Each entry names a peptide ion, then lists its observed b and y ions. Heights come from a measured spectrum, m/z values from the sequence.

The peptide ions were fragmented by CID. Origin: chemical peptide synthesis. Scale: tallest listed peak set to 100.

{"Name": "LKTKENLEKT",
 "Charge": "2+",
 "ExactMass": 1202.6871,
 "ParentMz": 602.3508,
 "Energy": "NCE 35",
 "peaks": [[242.186, 10.0, "b(2)"], [248.160, 10.0, "y(2)"], [343.234, 4.0, "b(3)"], [431.237, 1.0, "y(7)²⁺"], [471.329, 7.0, "b(4)"], [478.774, 3.0, "b(8)²⁺"], [481.761, 1.0, "y(8)²⁺"], [490.287, 1.0, "y(4)"], [542.822, 100.0, "b(9)²⁺"], [545.809, 6.0, "y(9)²⁺"], [714.414, 3.0, "b(6)"], [733.373, 5.0, "y(6)"], [827.499, 8.0, "b(7)"], [861.468, 9.0, "y(7)"], [956.541, 44.0, "b(8)"], [962.515, 27.0, "y(8)"]]}

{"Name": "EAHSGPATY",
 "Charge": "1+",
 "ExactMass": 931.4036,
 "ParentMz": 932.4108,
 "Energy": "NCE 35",
 "peaks": [[338.146, 9.0, "b(3)"], [354.166, 2.0, "y(3)"], [425.178, 21.0, "b(4)"], [451.219, 7.0, "y(4)"], [482.199, 17.0, "b(5)"], [508.240, 16.0, "y(5)"], [579.252, 4.0, "b(6)"], [595.272, 19.0, "y(6)"], [650.289, 24.0, "b(7)"], [732.331, 100.0, "y(7)"], [751.337, 66.0, "b(8)"], [803.368, 20.0, "y(8)"]]}

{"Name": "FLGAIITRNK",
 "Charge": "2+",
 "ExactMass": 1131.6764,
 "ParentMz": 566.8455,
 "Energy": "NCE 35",
 "peaks": [[261.156, 22.0, "y(2)"], [316.198, 2.0, "y(5)²⁺"], [318.181, 24.0, "b(3)"], [372.740, 5.0, "y(6)²⁺"], [389.218, 35.0, "b(4)"], [408.259, 6.0, "y(7)²⁺"], [417.257, 11.0, "y(3)"], [436.771, 94.0, "b(8)²⁺"], [493.311, 25.0, "y(9)²⁺"], [502.302, 29.0, "b(5)"], [518.305, 45.0, "y(4)"], [615.386, 9.0, "b(6)"], [631.389, 100.0, "y(5)"], [716.434, 2.0, "b(7)"], [744.473, 68.0, "y(6)"], [815.510, 9.0, "y(7)"], [872.531, 97.0, "y(8)"], [985.615, 3.0, "y(9)"], [986.578, 12.0, "b(9)"]]}